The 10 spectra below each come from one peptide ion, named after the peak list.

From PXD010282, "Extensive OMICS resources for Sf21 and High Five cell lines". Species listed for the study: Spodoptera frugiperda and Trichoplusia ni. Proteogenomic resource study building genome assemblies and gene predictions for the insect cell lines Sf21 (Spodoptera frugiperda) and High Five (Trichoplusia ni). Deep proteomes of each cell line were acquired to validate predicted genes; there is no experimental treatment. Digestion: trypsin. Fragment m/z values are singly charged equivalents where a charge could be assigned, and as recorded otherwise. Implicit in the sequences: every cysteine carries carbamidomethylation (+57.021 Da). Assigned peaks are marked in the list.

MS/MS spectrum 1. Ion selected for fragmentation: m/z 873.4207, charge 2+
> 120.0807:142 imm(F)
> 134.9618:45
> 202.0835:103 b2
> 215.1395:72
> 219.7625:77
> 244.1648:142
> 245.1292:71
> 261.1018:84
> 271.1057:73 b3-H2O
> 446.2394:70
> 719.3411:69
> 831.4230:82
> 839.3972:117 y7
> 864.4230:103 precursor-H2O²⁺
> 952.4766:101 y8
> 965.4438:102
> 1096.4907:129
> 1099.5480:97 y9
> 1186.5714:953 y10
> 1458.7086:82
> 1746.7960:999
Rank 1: NSSSAISFLNNAYETK (0.90)
Precursor neutral mass: 1744.827 Da; Order taken from the database: N1-S2, S3-I6, N10-K16

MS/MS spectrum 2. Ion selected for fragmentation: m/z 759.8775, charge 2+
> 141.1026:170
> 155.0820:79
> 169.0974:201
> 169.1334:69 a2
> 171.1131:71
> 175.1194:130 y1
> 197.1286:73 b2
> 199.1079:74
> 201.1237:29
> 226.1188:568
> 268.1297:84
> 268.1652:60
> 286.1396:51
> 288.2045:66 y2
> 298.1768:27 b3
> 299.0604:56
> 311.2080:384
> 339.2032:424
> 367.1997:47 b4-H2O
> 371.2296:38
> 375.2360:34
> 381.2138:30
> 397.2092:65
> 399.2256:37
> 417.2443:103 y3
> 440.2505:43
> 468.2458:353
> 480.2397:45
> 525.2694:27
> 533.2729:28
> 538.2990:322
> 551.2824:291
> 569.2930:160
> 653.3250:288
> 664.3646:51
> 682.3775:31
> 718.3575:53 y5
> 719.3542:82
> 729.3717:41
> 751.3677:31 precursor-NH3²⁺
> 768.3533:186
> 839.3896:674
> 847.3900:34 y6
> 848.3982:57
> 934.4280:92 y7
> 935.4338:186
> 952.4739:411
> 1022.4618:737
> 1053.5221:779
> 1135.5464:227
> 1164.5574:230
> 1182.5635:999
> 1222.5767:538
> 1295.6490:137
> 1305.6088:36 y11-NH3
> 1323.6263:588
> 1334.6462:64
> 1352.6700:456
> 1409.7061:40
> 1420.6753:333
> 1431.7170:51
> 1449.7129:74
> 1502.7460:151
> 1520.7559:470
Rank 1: VPTSLSSEWDELR (0.90)
Protein match: Rho guanine nucleotide exchange factor 1-like isoform X1 (LOC113497288, A0A7E5VW62); Precursor neutral mass: 1517.740 Da; Order taken from the database: V1-P2, S4-S6, W9-D10

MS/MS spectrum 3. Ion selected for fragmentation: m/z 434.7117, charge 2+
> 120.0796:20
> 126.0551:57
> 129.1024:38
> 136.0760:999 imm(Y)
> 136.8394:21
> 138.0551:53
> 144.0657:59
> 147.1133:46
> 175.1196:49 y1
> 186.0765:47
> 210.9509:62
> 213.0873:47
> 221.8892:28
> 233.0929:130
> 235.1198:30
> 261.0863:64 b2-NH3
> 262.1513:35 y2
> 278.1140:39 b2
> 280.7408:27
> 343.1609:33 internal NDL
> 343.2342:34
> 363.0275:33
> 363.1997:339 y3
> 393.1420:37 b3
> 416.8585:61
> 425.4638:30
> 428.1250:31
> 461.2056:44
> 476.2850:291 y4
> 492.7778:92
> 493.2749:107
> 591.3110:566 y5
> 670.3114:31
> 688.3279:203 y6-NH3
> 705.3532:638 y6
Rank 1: YNDLTSR (0.99)
Precursor neutral mass: 867.409 Da; Order taken from the database: none

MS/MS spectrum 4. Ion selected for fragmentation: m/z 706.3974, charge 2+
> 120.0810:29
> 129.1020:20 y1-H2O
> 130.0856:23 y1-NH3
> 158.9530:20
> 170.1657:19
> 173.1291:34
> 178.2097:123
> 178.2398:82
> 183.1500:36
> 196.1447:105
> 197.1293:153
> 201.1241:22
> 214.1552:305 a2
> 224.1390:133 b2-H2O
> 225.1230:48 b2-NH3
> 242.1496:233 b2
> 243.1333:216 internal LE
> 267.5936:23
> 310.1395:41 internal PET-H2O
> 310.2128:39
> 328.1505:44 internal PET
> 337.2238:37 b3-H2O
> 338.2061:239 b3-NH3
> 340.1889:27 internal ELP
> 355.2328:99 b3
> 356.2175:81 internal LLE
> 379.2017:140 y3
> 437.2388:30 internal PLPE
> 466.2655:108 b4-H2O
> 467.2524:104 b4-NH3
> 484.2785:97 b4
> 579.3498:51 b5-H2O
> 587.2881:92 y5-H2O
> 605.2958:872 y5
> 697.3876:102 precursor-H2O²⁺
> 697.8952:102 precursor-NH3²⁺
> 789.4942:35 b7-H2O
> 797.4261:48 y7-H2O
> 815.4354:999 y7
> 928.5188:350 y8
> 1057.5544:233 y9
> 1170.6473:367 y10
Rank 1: QLLELPLPETMK (0.99)
Protein match: Protein RRNAD1 isoform X1 (LOC113501765, A0A7E5WDN8); Precursor neutral mass: 1410.780 Da; Order taken from the database: Q1-L2, P6-L7, P8-E9, T10-K12

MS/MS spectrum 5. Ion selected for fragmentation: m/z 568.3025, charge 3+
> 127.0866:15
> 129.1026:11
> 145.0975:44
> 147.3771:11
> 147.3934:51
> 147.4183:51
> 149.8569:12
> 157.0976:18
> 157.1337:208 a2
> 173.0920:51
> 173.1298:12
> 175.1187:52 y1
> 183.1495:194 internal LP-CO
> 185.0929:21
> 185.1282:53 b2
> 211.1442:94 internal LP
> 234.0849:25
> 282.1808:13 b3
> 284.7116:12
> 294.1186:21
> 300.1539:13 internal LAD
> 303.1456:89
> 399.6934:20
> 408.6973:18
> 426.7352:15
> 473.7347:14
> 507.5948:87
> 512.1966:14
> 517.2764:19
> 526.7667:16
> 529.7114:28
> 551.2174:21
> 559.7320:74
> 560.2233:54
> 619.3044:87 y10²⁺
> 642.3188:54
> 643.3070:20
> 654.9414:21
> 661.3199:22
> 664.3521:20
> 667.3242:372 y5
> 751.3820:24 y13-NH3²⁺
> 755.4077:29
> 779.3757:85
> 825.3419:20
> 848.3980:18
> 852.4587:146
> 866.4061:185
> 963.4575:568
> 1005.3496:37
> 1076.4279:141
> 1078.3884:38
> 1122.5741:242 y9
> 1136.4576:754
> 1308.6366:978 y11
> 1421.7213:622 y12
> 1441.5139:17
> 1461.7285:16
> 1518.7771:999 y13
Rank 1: ALPLADALRDPYTMR (0.99)
Protein match: phosphorylase kinase (LOC113503033, A0A7E5WKH3); Precursor neutral mass: 1701.886 Da; Order taken from the database: A1-L2, A7-D10, P11-M14

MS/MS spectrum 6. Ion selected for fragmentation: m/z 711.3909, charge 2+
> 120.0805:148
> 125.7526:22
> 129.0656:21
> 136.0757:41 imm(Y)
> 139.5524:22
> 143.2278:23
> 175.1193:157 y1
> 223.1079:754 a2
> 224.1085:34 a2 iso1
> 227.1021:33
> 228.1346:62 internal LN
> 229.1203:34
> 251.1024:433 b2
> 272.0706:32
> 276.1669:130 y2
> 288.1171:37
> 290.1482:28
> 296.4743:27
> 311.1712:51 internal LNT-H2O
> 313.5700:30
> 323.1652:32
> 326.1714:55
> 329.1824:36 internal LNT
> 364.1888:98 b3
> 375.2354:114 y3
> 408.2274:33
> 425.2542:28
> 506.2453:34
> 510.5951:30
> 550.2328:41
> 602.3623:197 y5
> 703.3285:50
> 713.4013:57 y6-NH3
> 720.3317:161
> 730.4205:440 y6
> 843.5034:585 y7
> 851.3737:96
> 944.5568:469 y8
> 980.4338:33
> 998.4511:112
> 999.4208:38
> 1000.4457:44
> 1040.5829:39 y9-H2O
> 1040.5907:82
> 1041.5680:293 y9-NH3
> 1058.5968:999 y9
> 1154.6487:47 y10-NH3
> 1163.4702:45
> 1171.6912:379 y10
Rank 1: SYLNTLQNLVTR (0.99)
Protein match: Pre-mRNA-splicing factor SPF27 (LOC113497179, A0A7E5VVN9); Precursor neutral mass: 1420.767 Da; Order taken from the database: S1-Y2, N8-L9

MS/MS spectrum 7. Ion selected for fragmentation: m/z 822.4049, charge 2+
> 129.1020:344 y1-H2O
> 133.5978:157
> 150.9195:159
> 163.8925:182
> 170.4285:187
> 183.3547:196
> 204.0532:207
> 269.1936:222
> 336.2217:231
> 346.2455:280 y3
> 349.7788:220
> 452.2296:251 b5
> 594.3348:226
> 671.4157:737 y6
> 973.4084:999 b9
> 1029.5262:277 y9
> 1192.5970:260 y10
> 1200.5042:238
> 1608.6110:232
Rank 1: AATAHYENDPEVKAK (0.90)
Protein match: glutathione transferase (LOC113497263, A0A7E5VWQ0); Precursor neutral mass: 1642.795 Da; Order taken from the database: A1-H5, E7-D9, P10-V12, K13-K15

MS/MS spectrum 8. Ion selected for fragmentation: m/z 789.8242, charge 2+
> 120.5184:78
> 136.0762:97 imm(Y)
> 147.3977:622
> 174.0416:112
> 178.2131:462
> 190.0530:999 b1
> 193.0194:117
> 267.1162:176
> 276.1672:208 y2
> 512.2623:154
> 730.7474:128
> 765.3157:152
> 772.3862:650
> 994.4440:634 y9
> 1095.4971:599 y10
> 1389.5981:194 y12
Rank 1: [Acetyl]-M[Oxidation]MYTGTSTEQDTR (0.90)
Precursor neutral mass: 1577.634 Da; Order taken from the database: M2-Y3, G5-D11, T12-R13

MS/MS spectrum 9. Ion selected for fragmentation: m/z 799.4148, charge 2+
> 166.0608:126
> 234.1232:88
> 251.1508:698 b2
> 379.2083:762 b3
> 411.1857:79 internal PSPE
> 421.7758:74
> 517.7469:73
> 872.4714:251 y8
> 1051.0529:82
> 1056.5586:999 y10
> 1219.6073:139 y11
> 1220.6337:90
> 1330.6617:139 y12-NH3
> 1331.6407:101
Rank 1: IHQYPSPESGLLEK (0.90)
Protein match: AP-3 complex subunit delta (LOC113493523, A0A7E5VGD4); Precursor neutral mass: 1596.815 Da; Order taken from the database: I1-H2, P5-S6, P7-K14

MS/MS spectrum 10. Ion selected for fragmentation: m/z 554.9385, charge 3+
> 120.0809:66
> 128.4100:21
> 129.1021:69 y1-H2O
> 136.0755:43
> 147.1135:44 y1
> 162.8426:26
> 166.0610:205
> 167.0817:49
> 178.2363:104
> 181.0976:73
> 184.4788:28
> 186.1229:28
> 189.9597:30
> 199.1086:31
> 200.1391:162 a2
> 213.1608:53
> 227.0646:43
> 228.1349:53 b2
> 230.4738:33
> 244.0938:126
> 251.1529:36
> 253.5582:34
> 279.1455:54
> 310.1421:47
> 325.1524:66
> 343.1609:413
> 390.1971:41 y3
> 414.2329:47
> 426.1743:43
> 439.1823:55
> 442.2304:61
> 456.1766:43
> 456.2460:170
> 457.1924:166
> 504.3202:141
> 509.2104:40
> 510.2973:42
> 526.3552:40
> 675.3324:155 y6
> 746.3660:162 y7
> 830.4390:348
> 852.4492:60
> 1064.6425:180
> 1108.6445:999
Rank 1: NITDLMTQAGVENEK (0.90)
Precursor neutral mass: 1661.794 Da; Order taken from the database: N1-I2, T3-Q8, G10-E12, N13-E14